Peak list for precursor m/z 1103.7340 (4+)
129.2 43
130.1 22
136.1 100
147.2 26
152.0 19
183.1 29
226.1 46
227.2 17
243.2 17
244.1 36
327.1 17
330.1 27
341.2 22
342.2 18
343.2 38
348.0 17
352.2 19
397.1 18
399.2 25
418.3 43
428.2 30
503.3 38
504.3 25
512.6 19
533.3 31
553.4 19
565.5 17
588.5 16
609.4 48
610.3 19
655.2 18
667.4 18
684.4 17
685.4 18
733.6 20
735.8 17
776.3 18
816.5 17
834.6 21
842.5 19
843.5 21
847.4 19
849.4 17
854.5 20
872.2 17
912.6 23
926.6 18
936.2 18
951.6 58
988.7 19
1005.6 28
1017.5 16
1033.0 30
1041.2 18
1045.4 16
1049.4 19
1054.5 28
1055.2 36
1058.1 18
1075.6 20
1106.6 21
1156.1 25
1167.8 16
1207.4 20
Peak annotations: none
Candidate peptides: unassigned

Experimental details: Derived from Mus musculus. The instrument in this experiment was Orbitrap Fusion Lumos. Fragment masses are of low resolution, good to about 0.5 m/z.